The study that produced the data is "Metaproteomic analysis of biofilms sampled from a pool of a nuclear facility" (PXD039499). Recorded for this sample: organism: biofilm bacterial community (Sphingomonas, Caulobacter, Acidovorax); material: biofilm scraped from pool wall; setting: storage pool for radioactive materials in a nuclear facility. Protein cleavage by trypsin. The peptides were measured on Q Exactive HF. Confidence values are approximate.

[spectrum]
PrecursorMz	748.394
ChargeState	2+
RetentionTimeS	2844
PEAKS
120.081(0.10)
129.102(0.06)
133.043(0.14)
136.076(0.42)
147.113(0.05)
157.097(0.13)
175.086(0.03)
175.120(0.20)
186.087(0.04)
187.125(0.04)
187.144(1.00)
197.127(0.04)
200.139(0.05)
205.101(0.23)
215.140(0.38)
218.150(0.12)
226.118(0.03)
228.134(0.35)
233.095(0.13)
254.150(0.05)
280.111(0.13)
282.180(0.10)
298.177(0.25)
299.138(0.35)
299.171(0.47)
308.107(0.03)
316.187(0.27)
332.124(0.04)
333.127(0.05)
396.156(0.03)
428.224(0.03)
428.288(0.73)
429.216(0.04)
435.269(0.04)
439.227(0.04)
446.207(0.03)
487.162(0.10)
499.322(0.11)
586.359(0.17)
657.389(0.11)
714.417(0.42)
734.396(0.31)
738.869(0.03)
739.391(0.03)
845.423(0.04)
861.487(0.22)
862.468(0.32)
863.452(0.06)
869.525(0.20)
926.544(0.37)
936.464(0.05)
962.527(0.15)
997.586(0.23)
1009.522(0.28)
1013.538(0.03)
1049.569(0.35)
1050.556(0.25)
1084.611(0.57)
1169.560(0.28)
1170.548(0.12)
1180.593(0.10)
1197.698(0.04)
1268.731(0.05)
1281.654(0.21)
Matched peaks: 120.08 is F immonium | 129.10 is y1-H2O | 147.11 is y1 | 187.14 is a2 | 197.13 is b2-H2O | 200.14 is y2-H2O | 205.10 is internal TM-CO | 215.14 is b2 | 218.15 is y2 | 233.10 is internal TM | 282.18 is internal APL | 298.18 is b3-H2O | 316.19 is b3 | 428.29 is y4 | 429.22 is b4-H2O | 499.32 is y5 | 586.36 is y6 | 657.39 is y7 | 714.42 is y8 | 739.39 is parent-H2O^2+ | 861.49 is y9 | 962.53 is y10 | 1049.57 is y11 | 1180.59 is y12 | 1281.65 is y13
Best match: TITMSTFGASAPLAK, probability 99%
Calculated monoisotopic mass: 1494.7752 Da | Intensity explained: 47% | Backbone bonds with an ion: 12 of 14 | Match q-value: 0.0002 | Neutral mass: 1494.773 Da | Order not shown by the fragments: T1-I2, P12-L13